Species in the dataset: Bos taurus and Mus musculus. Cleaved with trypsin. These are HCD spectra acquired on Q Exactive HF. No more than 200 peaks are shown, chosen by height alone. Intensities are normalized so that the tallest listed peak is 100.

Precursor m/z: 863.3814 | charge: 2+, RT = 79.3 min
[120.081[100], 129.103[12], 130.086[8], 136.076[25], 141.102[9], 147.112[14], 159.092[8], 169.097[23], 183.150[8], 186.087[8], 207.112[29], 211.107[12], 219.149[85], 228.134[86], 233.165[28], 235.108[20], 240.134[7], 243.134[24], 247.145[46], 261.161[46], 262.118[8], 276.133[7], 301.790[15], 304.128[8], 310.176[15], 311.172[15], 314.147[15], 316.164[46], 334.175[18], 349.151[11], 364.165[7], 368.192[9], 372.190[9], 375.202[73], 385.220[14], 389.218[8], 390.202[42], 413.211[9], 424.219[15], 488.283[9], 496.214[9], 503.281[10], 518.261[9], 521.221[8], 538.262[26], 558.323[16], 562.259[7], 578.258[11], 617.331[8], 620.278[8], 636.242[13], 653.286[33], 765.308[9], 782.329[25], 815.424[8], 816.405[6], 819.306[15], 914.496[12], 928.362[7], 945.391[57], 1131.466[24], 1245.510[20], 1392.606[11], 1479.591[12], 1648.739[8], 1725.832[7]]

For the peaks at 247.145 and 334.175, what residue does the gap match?
The separation is 87.030, consistent with serine (S) at residue mass 87.032.

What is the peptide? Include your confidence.
VFSFNWYEDNNYK
Confidence: secure

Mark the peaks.
120.081 → imm. F
129.103 → y1-H2O
130.086 → y1-NH3
136.076 → imm. Y
147.112 → y1
159.092 → imm. W
207.112 → int. FS-CO
219.149 → a2
235.108 → int. FS
247.145 → b2
262.118 → int. FN
310.176 → y2
316.164 → b3-H2O
334.175 → b3
349.151 → int. SFN
424.219 → y3
538.262 → y4
578.258 → b5-NH3
653.286 → y5
765.308 → y6-NH3
782.329 → y6
928.362 → y7-NH3
945.391 → y7
1131.466 → y8
1245.510 → y9
1392.606 → y10
1479.591 → y11

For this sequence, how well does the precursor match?
The calculated value is m/z 863.3808, and the resulting error is +0.7 ppm.

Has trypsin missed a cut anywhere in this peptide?
It has none.

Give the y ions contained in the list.
y1, y2, y3, y4, y5, y6, y7, y8, y9, y10 and y11.